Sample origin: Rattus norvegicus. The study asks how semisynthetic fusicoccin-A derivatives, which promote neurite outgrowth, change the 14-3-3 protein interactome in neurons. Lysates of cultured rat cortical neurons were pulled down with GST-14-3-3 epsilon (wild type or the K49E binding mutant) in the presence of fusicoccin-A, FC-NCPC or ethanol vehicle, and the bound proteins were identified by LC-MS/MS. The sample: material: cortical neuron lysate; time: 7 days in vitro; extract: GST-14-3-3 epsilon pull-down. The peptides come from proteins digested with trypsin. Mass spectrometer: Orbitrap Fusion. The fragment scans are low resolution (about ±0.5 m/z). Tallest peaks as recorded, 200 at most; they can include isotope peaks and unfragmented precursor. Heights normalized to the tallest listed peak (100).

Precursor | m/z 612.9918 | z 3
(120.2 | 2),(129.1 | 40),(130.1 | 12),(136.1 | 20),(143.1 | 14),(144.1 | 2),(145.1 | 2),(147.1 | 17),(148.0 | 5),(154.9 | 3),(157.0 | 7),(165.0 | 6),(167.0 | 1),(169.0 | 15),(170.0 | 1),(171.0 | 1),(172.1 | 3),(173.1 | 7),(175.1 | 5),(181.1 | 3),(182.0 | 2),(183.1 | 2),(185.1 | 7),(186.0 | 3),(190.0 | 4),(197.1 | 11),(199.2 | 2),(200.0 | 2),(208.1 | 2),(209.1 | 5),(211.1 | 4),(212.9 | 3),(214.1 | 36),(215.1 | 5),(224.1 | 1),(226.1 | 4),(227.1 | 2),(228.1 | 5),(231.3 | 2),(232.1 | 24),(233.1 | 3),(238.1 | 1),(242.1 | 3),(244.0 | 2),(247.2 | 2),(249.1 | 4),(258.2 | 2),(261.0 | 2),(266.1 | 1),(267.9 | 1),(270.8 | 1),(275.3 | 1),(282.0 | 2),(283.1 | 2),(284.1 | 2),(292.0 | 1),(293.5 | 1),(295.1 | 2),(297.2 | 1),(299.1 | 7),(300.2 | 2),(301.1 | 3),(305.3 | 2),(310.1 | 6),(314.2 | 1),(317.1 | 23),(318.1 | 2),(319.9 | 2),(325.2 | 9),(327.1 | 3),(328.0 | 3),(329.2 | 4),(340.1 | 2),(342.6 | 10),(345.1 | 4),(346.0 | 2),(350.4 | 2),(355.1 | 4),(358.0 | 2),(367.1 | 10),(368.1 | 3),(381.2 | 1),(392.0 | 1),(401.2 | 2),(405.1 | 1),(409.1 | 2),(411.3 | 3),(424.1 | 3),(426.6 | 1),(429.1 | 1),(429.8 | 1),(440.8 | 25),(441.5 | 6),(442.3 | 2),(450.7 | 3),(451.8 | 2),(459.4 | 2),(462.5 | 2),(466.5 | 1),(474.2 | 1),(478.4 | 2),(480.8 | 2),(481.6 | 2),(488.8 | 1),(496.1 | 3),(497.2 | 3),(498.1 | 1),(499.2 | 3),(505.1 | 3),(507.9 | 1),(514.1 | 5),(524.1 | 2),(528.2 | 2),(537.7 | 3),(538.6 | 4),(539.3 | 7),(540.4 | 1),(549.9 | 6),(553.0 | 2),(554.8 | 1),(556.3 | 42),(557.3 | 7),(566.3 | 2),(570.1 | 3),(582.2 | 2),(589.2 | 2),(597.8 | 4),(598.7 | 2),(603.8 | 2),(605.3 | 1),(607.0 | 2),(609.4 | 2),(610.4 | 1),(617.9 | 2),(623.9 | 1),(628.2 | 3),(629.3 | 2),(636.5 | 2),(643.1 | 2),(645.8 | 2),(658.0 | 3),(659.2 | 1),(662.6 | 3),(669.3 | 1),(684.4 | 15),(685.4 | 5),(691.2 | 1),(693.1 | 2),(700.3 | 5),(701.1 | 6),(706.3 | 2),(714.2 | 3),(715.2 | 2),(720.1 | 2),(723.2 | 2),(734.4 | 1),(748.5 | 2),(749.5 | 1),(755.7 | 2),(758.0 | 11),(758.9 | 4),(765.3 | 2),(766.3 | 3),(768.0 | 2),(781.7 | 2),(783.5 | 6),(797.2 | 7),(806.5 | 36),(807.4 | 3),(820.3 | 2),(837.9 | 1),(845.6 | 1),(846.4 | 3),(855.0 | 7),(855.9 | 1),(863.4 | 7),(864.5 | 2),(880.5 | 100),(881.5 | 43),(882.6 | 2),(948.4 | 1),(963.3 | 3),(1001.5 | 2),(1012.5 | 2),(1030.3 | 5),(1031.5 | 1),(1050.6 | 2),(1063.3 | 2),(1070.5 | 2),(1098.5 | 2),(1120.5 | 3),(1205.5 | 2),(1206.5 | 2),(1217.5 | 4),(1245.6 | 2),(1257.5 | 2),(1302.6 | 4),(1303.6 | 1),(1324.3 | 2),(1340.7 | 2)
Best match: KPPSGIARPSTSGSFGYK
Match confidence: 99%
Elemental formula: C82H129N23O25 | Calculated monoisotopic mass: 1835.9530 Da | Precursor error: +0.3 ppm | Explained intensity: 17% | Cleavages seen: 5 of 17 | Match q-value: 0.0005 | Neutral mass: 1835.954 Da | Residues the ladder does not order: K1-P2, S4-F15
Annotation:
  129.1 y1-H2O
  136.1 imm(Y)
  147.1 y1
  226.1 b2
  310.1 y2
  317.1 b7-H2O^2
  367.1 y3
  368.1 y3+i
  758.0 y15^2
  806.5 y16^2